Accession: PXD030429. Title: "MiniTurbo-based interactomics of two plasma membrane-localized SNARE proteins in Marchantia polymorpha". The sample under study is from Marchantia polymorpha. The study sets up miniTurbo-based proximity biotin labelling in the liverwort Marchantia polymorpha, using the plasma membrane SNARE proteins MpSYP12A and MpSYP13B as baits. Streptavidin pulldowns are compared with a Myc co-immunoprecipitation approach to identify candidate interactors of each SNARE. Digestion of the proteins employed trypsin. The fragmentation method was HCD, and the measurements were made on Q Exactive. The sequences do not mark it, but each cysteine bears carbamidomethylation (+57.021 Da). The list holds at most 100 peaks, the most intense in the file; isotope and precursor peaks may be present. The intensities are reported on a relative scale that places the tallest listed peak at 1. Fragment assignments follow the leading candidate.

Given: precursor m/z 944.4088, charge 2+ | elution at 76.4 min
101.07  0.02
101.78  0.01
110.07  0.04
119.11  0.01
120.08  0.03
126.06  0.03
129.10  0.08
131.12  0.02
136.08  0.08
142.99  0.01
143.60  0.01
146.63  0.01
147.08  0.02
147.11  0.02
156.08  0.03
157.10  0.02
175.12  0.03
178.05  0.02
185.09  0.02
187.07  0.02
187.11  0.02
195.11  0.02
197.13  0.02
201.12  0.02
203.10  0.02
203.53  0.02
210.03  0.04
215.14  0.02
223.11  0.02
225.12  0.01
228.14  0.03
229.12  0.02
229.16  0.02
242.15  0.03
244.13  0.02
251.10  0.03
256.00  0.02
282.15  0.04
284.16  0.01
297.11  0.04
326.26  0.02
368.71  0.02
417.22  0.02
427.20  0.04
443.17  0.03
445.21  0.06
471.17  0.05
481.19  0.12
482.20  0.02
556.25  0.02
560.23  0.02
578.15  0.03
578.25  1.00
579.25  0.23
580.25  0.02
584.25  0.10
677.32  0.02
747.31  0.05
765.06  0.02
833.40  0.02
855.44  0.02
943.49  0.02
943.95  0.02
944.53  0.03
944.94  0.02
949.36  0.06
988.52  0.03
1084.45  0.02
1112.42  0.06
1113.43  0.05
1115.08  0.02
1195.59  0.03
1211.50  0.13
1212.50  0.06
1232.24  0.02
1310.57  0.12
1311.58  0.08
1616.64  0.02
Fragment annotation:
578.25  y5
579.25  y5 13C
1211.50  b10
481.19  y4
1310.57  b11
584.25  b5
1311.58  b11 13C
136.08  imm. Y
1112.42  b9
949.36  b8
1212.50  b10 13C
445.21  int. PPSY
747.31  b6
471.17  b4
282.15  int. PPS
297.11  y2
110.07  imm. H
251.10  int. YS
443.17  a4
556.25  a5
580.25  y5 13C2
560.23  y5-H2O
197.13  int. VP
157.10  int. PS-CO
223.11  int. YS-CO
482.20  y4 13C
195.11  int. PP
677.32  y6
185.09  int. PS
Sequence: MDSHIYSDYVVPPSYD, 99%
Mods: none | Matched intensity: 70% | Bonds covered: 9 of 15 | Protein match: Biotin carboxylase (AXG93_669s1170, A0A176W9Z8) | Measured neutral mass: 1886.803 Da | Cleavage: one end was not made by the enzyme | Stretches of unproven order: M1-H4, S7-D8, P13-S14, Y15-D16